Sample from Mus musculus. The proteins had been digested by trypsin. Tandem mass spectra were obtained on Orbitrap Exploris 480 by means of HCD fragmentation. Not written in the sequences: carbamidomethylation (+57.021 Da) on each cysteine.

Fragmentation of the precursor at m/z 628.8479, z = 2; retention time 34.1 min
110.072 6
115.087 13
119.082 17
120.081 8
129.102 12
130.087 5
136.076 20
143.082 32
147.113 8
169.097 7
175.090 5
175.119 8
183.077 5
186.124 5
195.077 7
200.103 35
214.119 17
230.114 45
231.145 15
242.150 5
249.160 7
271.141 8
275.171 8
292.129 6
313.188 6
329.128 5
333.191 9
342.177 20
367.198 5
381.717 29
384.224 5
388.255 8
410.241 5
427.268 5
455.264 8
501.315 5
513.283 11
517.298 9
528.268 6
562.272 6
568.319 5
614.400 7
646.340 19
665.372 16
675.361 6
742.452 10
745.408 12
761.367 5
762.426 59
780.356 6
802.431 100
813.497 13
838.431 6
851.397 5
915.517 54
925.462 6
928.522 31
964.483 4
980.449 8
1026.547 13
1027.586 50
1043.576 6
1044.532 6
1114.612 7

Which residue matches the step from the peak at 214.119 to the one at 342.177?
The step is 128.058; glutamine (Q) has residue mass 128.059 and matches it.

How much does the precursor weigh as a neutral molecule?
1255.681 Da, which is the difference m/z − 1.00728 multiplied by 2.

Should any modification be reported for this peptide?
None.

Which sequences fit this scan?
AAAQLGVEELQK
Probability correct: 0.99

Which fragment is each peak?
a2 at 115.087 | y1-H2O at 129.102 | y1-NH3 at 130.087 | b2 at 143.082 | y1 at 147.113 | a3 at 186.124 | b3 at 214.119 | internal-AAQ at 271.141 | y2 at 275.171 | internal-AQL at 313.188 | b4 at 342.177 | internal-AAQL at 384.224 | y3 at 388.255 | a5 at 427.268 | b5 at 455.264 | y9-H2O(2+) at 513.283 | y4 at 517.298 | y5 at 646.340 | y6 at 745.408 | y7 at 802.431 | y8 at 915.517 | y9-NH3 at 1026.547 | y9 at 1043.576 | y10 at 1114.612

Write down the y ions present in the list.
y1, y2, y3, y4, y5, y6, y7, y8, y9 and y10.

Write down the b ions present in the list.
b2, b3, b4 and b5.

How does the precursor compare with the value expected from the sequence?
We calculate m/z 628.8459, so the error is +3.2 ppm.

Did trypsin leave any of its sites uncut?
No missed cleavages.